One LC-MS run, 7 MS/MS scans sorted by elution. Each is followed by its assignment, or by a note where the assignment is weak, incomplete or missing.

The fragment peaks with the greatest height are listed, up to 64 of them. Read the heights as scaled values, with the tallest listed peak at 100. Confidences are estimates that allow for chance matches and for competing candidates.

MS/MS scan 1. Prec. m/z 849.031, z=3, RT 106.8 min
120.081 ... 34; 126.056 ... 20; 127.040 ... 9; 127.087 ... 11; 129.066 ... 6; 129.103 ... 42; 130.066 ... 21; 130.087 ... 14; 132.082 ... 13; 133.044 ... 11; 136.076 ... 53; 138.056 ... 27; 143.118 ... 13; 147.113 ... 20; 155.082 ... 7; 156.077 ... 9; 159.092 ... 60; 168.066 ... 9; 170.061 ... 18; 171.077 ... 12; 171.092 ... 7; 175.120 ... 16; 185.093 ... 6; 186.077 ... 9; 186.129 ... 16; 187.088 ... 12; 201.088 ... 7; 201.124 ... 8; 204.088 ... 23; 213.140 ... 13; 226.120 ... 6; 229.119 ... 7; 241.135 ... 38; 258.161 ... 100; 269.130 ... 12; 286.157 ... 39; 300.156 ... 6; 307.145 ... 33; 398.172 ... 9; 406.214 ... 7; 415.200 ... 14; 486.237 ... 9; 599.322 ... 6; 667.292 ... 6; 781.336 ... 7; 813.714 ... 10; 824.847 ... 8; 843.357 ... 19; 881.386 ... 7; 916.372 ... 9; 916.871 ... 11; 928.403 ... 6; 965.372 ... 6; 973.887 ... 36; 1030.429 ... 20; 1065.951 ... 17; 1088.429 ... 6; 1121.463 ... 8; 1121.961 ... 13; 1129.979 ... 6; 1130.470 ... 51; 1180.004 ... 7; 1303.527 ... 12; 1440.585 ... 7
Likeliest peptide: WVEALN[Deamidated]NNYHSQC[Carbamidomethyl]FNC[Carbamidomethyl]TVC[Carbamidomethyl]K - 50% / WVEALNN[Deamidated]NYHSQC[Carbamidomethyl]FNC[Carbamidomethyl]TVC[Carbamidomethyl]K - 25% / WVEALNNN[Deamidated]YHSQC[Carbamidomethyl]FNC[Carbamidomethyl]TVC[Carbamidomethyl]K - 20%
The fragments leave the site open.
Matched peaks, taking the likeliest candidate: 258.161 [a2]; 159.092 [immonium W]; 136.076 [immonium Y]; 1130.470 [y18++]; 129.103 [y1-H2O]; 286.157 [b2]; 973.887 [y15++]; 120.081 [immonium F]; 307.145 [y2]; 1030.429 [y16++]; 147.113 [y1]; 843.357 [precursor-NH3+++]; 1065.951 [y17++]; 130.087 [y1-NH3]; 415.200 [b3]; 1121.961 [y18-NH3++]; 1303.527 [y10]; 133.044 [immonium C(cam)]; 916.871 [y14++ isotope]; 486.237 [b4]; 916.372 [y14++]; 1121.463 [y18-H2O++]; 201.124 [int TV]; 1440.585 [y11]; 406.214 [y3]; 201.088 [int EA]; 229.119 [int VE]; 1180.004 [y19++]; 781.336 [y6]; 1088.429 [y8]; 965.372 [y15-NH3++]; 667.292 [y5]; 928.403 [y7]; 599.322 [b5]; 300.156 [int VEA]

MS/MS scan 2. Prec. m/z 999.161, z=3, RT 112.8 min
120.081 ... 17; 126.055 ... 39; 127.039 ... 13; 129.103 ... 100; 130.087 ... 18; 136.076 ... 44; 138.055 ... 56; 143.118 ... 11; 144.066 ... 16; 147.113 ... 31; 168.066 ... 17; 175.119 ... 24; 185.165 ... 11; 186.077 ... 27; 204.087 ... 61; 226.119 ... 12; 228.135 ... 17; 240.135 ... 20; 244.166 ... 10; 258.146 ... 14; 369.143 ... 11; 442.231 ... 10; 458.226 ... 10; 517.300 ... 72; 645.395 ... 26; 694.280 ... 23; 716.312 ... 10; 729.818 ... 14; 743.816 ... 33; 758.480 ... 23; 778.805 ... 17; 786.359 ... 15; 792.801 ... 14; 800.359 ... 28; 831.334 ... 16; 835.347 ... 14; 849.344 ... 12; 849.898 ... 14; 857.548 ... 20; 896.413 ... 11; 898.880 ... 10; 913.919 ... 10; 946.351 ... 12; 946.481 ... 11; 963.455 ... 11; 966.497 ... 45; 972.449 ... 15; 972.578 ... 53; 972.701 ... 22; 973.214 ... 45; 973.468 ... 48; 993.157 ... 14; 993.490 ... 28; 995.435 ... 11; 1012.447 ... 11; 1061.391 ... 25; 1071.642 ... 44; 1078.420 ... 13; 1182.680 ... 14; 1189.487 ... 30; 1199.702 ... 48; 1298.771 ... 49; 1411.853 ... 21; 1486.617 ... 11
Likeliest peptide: KEAEEEDDDKS[Phospho]EVIVQVDVLKPSSVK - 98%
Formula: C124H208N31O52P | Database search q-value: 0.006 | Order not shown by the fragments: K1-E2, A3-E4, S11-V13, P22-V25
Matched peaks: 129.103 [y1-H2O]; 517.300 [y5]; 972.578 [y9]; 1298.771 [y12]; 1199.702 [y11]; 966.497 [precursor-H3PO4+++]; 1071.642 [y10]; 743.816 [b13-H3PO4++]; 147.113 [y1]; 1189.487 [b10]; 993.490 [precursor-H2O+++ isotope]; 800.359 [b14-H3PO4++]; 645.395 [y6]; 1061.391 [b9]; 694.280 [b12-H3PO4++]; 758.480 [y7]; 1411.853 [y13]; 240.135 [b2-H2O]; 857.548 [y8]; 130.087 [y1-NH3]; 228.135 [int VQ]; 831.334 [b7]; 258.146 [b2]; 1182.680 [y11-NH3]; 792.801 [b13++]; 993.157 [precursor-H2O+++]; 849.898 [b15-H3PO4++]; 849.344 [b14++]; 1012.447 [b17++]; 1486.617 [b13-H3PO4]; 963.455 [b17-H3PO4++]; 442.231 [int VQVD]; 458.226 [b4]; 898.880 [b15++]; 913.919 [b16-H3PO4++]; 716.312 [b6]

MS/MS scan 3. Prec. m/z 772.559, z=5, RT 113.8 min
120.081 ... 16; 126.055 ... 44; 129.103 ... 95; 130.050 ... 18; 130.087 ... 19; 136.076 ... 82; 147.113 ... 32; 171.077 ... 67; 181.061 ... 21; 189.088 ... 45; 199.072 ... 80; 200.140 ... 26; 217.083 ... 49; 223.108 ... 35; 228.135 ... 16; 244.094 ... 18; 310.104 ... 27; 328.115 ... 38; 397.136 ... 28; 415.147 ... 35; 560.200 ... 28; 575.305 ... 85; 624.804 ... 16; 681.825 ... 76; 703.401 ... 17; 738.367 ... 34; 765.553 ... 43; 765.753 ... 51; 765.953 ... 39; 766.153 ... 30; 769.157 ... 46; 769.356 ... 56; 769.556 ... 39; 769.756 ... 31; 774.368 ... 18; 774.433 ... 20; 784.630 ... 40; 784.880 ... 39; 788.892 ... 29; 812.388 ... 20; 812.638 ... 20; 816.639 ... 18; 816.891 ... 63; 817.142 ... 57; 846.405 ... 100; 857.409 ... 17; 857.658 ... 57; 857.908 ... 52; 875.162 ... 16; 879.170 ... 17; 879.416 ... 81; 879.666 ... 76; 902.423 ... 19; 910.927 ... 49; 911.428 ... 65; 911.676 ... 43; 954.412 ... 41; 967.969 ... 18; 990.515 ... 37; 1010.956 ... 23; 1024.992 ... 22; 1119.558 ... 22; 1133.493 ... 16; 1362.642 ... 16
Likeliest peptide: ESESYEN[Deamidated]GKDETDKVVNIEDTLNEESEAKPTTEK - 40% / ESESYENGKDETDKVVN[Deamidated]IEDTLNEESEAKPTTEK - 35% / ESESYENGKDETDKVVNIEDTLNEESEAKPTTEK as its M+1 isotope - 5% / none of these - 20%
Matched peaks, taking the likeliest candidate: 846.405 [y15++]; 129.103 [y1-H2O]; 575.305 [y5]; 136.076 [immonium Y]; 199.072 [b2-H2O]; 681.825 [y12++]; 911.428 [y16++ isotope]; 769.356 [precursor-NH3^5 isotope]; 217.083 [b2]; 910.927 [y16++]; 769.157 [precursor-NH3^5]; 189.088 [a2]; 954.412 [b17-H2O++]; 769.556 [precursor-NH3^5 2nd isotope]; 328.115 [b3-H2O]; 990.515 [y9]; 415.147 [b4-H2O]; 738.367 [y13++]; 147.113 [y1]; 769.756 [precursor-NH3^5 3rd isotope]; 788.892 [y14++]; 200.140 [int AK]; 1010.956 [b18-H2O++]; 1119.558 [y10]; 774.433 [y7]; 130.087 [y1-NH3]; 244.094 [int NE]; 703.401 [y6]; 1133.493 [b20-NH3++]; 1362.642 [y12]; 228.135 [int NI]; 624.804 [y11++]

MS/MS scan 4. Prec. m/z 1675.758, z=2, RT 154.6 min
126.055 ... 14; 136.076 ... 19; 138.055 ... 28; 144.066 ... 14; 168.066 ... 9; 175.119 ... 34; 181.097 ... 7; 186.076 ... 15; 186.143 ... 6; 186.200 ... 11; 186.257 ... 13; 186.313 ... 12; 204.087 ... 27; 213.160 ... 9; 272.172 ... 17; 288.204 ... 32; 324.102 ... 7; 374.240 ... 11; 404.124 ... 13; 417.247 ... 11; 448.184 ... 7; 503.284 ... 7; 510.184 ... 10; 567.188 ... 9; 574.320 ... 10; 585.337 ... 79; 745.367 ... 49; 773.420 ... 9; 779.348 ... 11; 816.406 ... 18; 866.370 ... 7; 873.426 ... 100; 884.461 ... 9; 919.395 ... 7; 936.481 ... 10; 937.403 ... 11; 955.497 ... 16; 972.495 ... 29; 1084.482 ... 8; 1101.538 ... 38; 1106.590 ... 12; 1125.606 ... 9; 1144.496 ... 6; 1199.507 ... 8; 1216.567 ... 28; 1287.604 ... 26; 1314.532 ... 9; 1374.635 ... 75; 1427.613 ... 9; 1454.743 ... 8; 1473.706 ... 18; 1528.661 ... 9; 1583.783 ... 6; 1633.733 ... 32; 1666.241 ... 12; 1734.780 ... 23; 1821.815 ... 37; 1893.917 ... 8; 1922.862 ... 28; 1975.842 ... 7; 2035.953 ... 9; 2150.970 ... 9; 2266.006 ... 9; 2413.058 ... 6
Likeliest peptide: VLYC[Carbamidomethyl]GGESAFDDLTSTC[Carbamidomethyl]VSADEVGAC[Carbamidomethyl]PAELR as its M+1 isotope - 99%
Formula: C139H217N37O53S3 | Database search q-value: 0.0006 | Order not shown by the fragments: V1-L2, Y3-E7, P27-A28
Matched peaks: 873.426 [y8]; 585.337 [y5]; 1374.635 [y13]; 745.367 [y6]; 1101.538 [y10]; 1821.815 [y17]; 175.119 [y1]; 1633.733 [y15]; 288.204 [y2]; 972.495 [y9]; 1216.567 [y11]; 1922.862 [y18]; 1287.604 [y12]; 1734.780 [y16]; 136.076 [immonium Y]; 1473.706 [y14]; 816.406 [y7]; 404.124 [int C[Carbamidomethyl]GGE]; 1666.241 [precursor-H2O++]; 779.348 [b7]; 417.247 [y3]; 937.403 [b9]; 213.160 [b2]; 1427.613 [b13]; 1528.661 [b14]; 2035.953 [y19]; 2150.970 [y20]; 1314.532 [b12]; 2266.006 [y21]; 1084.482 [b10]; 1199.507 [b11]; 1975.842 [b18]; 448.184 [int STC[Carbamidomethyl]V]; 866.370 [b8]; 919.395 [b9-H2O]; 324.102 [int YC[Carbamidomethyl]]; 2413.058 [y22]

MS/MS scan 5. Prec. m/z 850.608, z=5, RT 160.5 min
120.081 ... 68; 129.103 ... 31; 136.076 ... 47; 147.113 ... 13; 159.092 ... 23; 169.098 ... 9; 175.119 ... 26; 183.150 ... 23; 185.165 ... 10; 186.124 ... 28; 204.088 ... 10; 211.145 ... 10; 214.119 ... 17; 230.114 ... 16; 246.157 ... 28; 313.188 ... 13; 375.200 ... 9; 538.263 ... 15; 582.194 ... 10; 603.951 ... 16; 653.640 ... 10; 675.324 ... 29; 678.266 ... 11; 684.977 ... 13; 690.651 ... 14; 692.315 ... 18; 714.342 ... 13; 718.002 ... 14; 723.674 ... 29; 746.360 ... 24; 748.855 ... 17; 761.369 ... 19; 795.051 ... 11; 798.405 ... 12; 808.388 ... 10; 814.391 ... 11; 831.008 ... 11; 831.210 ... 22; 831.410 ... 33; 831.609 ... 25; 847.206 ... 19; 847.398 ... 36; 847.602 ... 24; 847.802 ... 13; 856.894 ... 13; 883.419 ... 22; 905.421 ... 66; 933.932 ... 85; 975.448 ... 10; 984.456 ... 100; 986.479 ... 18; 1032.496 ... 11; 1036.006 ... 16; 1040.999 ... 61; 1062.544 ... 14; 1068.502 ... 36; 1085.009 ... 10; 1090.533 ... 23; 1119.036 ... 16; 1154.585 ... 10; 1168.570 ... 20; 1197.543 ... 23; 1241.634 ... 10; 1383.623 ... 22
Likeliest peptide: RS[Phospho]EEPDREFEKPIFTQVLTGPSELWEGQHAHYEAR - 95%
Formula: C185H275N52O62P | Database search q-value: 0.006 | Order not shown by the fragments: R1-E4, P5-E10, K11-Q16, S22-E23, G27-Q28
Matched peaks: 984.456 [y17++]; 933.932 [y16++]; 120.081 [immonium F]; 905.421 [y15++]; 1040.999 [y18++]; 136.076 [immonium Y]; 1068.502 [y9]; 831.410 [precursor-H3PO4^5 2nd isotope]; 723.674 [b17+++]; 675.324 [y5]; 246.157 [y2]; 175.119 [y1]; 831.609 [precursor-H3PO4^5 3rd isotope]; 746.360 [y6]; 183.150 [int PI-CO]; 159.092 [immonium W]; 1197.543 [y10]; 1090.533 [y19++]; 883.419 [y7]; 831.210 [precursor-H3PO4^5 isotope]; 1383.623 [y11]; 847.206 [precursor-NH3^5]; 761.369 [b18+++]; 692.315 [y11++]; 986.479 [b16-H3PO4++]; 748.855 [y12++]; 230.114 [int TQ]; 603.951 [y15+++]; 538.263 [y4]; 690.651 [b16+++]; 856.894 [y14++]; 798.405 [b13-H3PO4++]; 678.266 [b10++]; 795.051 [b19+++]; 831.008 [precursor-H3PO4^5]; 211.145 [int PI]; 975.448 [y17-H2O++]; 1085.009 [b17++]; 582.194 [b4]; 375.200 [y3]

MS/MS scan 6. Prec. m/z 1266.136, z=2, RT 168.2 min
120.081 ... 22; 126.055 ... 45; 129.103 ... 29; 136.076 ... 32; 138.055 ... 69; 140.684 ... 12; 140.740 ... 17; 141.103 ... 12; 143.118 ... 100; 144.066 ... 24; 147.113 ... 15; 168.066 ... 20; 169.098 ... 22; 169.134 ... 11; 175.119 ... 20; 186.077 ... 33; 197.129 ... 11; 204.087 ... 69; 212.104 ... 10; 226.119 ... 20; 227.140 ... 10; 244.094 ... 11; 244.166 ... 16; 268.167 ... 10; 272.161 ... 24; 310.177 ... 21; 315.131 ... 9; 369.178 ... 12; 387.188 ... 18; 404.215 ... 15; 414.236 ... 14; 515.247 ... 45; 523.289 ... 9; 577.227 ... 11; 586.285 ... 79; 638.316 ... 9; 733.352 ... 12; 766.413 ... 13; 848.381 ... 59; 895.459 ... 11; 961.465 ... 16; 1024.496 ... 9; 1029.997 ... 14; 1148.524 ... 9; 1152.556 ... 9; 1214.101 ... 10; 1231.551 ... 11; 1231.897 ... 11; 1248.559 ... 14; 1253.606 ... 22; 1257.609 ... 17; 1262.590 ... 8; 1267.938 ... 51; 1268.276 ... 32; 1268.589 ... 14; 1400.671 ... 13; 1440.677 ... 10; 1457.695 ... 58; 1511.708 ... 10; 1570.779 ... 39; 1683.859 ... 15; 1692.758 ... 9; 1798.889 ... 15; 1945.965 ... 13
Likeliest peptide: [Carbamidomethyl]-ITDQAFDILGFTQEEKDNVYK - 35% / [Carbamidomethyl]-LTDQAFDILGFTQEEKDNVYK - 35% / none of these - 30%
Mass alone cannot separate the I and L versions.
Matched peaks, taking the likeliest candidate: 143.118 [a1]; 586.285 [b5]; 848.381 [b7]; 1457.695 [y12]; 515.247 [b4]; 1570.779 [y13]; 136.076 [immonium Y]; 129.103 [y1-H2O]; 272.161 [b2]; 120.081 [immonium F]; 1253.606 [y10]; 310.177 [y2]; 387.188 [b3]; 1257.609 [precursor-NH3++]; 244.166 [a2]; 961.465 [b8]; 147.113 [y1]; 1798.889 [y15]; 1683.859 [y14]; 1400.671 [y11]; 766.413 [y6]; 1945.965 [y16]; 369.178 [b3-H2O]; 733.352 [b6]; 895.459 [y7]; 244.094 [int DQ]; 1440.677 [y12-NH3]; 1024.496 [y8]; 638.316 [y5]; 315.131 [int DQA]; 1152.556 [y9]; 523.289 [y4]

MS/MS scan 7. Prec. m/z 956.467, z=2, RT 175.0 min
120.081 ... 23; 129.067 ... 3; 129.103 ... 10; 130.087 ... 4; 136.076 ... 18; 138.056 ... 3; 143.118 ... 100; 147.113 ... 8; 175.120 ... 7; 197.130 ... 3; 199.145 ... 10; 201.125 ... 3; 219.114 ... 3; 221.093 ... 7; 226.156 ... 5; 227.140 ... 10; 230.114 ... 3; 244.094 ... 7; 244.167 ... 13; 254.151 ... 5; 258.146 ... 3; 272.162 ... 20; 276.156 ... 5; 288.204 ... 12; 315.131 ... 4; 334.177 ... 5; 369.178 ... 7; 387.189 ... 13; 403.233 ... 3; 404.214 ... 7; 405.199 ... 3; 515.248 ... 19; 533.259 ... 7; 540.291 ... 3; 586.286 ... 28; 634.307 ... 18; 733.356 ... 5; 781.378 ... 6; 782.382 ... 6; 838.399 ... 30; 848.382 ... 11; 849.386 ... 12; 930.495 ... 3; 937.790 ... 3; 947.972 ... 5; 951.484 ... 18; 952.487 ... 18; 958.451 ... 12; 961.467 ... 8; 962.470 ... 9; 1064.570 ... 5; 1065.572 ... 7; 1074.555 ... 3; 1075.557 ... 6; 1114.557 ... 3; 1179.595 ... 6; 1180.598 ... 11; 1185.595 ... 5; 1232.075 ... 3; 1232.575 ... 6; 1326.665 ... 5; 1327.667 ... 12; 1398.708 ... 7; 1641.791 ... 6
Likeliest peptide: [Carbamidomethyl]-ITDQAFDILGFTQEEK - 35% / [Carbamidomethyl]-LTDQAFDILGFTQEEK - 35% / none of these - 30%
Mass alone cannot separate the I and L versions.
Matched peaks, taking the likeliest candidate: 143.118 [a1]; 838.399 [y7]; 586.286 [b5]; 120.081 [immonium F]; 272.162 [b2]; 515.248 [b4]; 634.307 [y5]; 952.487 [y8 isotope]; 951.484 [y8]; 387.189 [b3]; 244.167 [a2]; 849.386 [b7 isotope]; 848.382 [b7]; 129.103 [y1-H2O]; 962.470 [b8 isotope]; 961.467 [b8]; 147.113 [y1]; 369.178 [b3-H2O]; 533.259 [y4]; 244.094 [int DQ]; 782.382 [y6 isotope]; 781.378 [y6]; 1179.595 [y10]; 733.356 [b6]; 1326.665 [y11]; 276.156 [y2]; 1064.570 [y9]; 254.151 [b2-H2O]; 315.131 [int DQA]; 130.087 [y1-NH3]; 405.199 [y3]; 258.146 [y2-H2O]; 1074.555 [b9]; 1114.557 [b10-NH3]; 230.114 [int TQ]; 219.114 [int AF]

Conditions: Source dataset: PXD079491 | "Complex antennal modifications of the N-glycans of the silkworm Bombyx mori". In terms of species, the sample is from Bombyx mori. The study characterises the N-glycome and N-glycoproteome of the silkworm Bombyx mori larvae and pupae, including virus-susceptible and virus-resistant strains, and finds glucuronylated and phosphorylcholine-modified glycans. The deposited run is a HILIC-enriched tryptic glycopeptide sample used to identify which proteins carry these glycans. Sample details: extract: HILIC glycopeptide enrichment, trypsin in-solution digest. Digest: trypsin. Instrument used: Q Exactive HF. Fragmentation used: HCD.